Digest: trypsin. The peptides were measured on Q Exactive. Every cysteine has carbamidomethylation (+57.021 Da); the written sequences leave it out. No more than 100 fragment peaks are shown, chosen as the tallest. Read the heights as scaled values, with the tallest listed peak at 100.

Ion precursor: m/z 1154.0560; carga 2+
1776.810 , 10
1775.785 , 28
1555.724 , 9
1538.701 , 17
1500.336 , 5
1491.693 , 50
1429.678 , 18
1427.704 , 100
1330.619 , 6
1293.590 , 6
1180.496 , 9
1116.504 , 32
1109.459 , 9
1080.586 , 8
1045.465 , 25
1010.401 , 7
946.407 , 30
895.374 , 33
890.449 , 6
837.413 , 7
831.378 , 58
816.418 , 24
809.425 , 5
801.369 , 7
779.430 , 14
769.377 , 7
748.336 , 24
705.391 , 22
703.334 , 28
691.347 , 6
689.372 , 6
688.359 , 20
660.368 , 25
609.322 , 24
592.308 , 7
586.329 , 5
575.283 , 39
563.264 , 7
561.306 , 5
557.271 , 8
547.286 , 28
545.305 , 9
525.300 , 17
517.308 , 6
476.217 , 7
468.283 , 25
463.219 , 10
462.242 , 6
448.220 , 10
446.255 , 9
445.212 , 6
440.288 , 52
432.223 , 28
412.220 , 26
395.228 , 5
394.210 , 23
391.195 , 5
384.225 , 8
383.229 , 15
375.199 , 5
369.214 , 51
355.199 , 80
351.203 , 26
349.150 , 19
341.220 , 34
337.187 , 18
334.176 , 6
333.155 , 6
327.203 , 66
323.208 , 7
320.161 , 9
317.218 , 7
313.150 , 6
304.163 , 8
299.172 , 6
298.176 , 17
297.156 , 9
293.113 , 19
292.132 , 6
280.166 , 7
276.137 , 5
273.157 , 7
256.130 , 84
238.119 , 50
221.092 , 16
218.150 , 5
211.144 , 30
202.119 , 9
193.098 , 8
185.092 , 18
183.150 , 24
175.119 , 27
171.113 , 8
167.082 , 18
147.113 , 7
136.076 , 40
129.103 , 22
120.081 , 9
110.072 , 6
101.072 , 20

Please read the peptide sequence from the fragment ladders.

The precursor at m/z 1154.0560 with charge 2+ has a neutral mass of 2306.097 Da.

Take water plus a proton (19.018) as the start and read the y series from the C-terminus:
y1 175.119: +156.101 = R
y2 304.163: +129.044 = E
y3 432.223: +128.060 = Q
y4 563.264: +131.041 = M
y6 748.336: +185.072 = a gap that could be A + N, or G + Q
y7 895.374: +147.038 = M(+15.99)
y8 1010.401: +115.027 = D
y9 1109.459: +99.058 = V
y10 1180.496: +71.037 = A
y11 1293.590: +113.094 = L/I
y13 1491.693: +198.103 = a gap that could be P + T
MH+ - last y ion: 815.41 = an unresolved gap

b series, N-terminal end first, starting from the mass of a proton (1.007):
b2 211.144: +210.137 = a gap that could be L/I + P
b3 298.176: +87.032 = S
b4 369.214: +71.038 = A
b5 468.283: +99.069 = V
b6 525.300: +57.017 = G
b7 688.359: +163.059 = Y
b8 816.418: +128.059 = Q

The steps fix [210.137 Da]SAVGYQ[198.103 Da]LAVDM(+15.99)[185.072 Da]MQER, where a mass stands for residues that they leave open. L = Leu or Ile.

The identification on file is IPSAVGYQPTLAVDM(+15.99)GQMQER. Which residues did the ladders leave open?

The gap of 210.137 is IP, calculated 210.137.
The gap of 198.103 is PT, calculated 198.100.
The gap of 185.072 is GQ, calculated 185.080.
Its calculated mass is 2306.104 Da, and the precursor gives 2306.097.

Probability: 0.99
Explained peaks: {"101.072": "Q immonium", "136.076": "Y immonium", "175.119": "y1", "183.150": "a2", "211.144": "b2", "238.119": "internal PSA-H2O", "256.130": "internal PSA", "280.166": "b3-H2O", "298.176": "b3", "304.163": "y2", "320.161": "internal VGY", "341.220": "a4", "349.150": "internal GYQ", "351.203": "b4-H2O", "355.199": "internal PSAV", "369.214": "b4", "383.229": "internal PTLA", "391.195": "internal AVGY", "412.220": "internal PSAVG", "432.223": "y3", "440.288": "a5", "448.220": "internal VGYQ", "468.283": "b5", "525.300": "b6", "563.264": "y4", "575.283": "internal PSAVGY", "660.368": "a7", "688.359": "b7", "748.336": "y6", "801.369": "y14-H2O++", "816.418": "b8", "831.378": "y7-CH4SO", "895.374": "y7", "946.407": "y8-CH4SO", "1010.401": "y8", "1045.465": "y9-CH4SO", "1109.459": "y9", "1116.504": "y10-CH4SO", "1180.496": "y10", "1293.590": "y11", "1491.693": "y13"}